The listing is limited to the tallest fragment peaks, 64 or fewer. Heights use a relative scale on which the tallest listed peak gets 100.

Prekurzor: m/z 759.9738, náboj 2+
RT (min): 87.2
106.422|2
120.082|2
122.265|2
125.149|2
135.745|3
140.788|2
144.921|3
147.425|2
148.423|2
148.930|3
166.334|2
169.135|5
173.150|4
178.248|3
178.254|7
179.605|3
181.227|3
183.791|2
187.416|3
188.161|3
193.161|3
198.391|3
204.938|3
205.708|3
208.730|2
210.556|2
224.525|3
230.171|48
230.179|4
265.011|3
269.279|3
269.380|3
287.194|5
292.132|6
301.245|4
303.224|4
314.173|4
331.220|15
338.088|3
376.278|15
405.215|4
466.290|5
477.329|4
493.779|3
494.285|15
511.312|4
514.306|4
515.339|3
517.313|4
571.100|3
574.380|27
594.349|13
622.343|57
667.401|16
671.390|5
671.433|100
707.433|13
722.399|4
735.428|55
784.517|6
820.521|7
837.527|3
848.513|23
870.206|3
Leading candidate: [TMT6plex]-TYQLIPPTK[TMT6plex] (prob. 99%)
Formula: C66[13C]8H121N13[15N]2O18
Monoisotopic mass: 1517.9223 Da
From protein: Stage 0 sporulation protein A homolog (Dhaf_4304, B8FUN9)
Neutral mass: 1517.933 Da
Fragment annotation: 671.433 -> y4, 622.343 -> b3, 735.428 -> b4, 230.171 -> tag ion, 574.380 -> y3, 848.513 -> b5, 494.285 -> b2, 376.278 -> y1, 331.220 -> b1, 707.433 -> a4, 594.349 -> a3, 820.521 -> a5, 784.517 -> y5, 292.132 -> internal YQ, 466.290 -> a2, 303.224 -> a1, 405.215 -> internal YQL, 477.329 -> y2

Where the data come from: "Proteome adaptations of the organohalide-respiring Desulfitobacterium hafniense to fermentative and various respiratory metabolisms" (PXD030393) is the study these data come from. The sample under study is from Desulfitobacterium hafniense DCB-2. Conditions of this sample: strain: DCB-2; material: cells; extract: OFF-Gel peptide fraction; fraction: 12. For digestion, trypsin was used. The spectra come from Orbitrap Fusion Lumos, and fragmentation was by HCD.